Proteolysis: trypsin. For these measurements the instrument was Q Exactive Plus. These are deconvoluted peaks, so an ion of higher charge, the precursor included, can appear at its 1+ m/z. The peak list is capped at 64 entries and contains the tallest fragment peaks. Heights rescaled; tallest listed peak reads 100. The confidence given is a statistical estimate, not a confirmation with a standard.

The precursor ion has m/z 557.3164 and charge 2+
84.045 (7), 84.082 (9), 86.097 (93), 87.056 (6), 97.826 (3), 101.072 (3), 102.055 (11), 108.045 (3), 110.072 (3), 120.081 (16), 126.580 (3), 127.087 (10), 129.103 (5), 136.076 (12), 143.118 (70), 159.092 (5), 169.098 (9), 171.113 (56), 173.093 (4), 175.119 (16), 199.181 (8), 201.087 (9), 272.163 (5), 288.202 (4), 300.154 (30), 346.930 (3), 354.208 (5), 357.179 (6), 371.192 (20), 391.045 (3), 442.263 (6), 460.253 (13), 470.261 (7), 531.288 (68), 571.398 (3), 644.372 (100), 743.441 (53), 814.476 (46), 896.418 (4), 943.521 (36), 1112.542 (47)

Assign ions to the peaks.
84.045: imm E-H2O, 86.097: imm L/I, 102.055: imm E, 143.118: a2, 171.113: b2, 173.093: internal EA-CO, 175.119: y1, 201.087: internal EA, 272.163: a3, 288.202: y2, 300.154: b3, 357.179: internal LAD[+57.0215], 371.192: b4, 442.263: a5, 460.253: y3, 470.261: b5, 531.288: y4, 644.372: y5, 743.441: y6, 814.476: y7, 943.521: y8

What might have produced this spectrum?
GIEAVLAD[+57.0215]LR
Certainty: high
Other possibilities: none close

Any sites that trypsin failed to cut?
No missed sites.

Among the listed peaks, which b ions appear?
b2, b3, b4 and b5.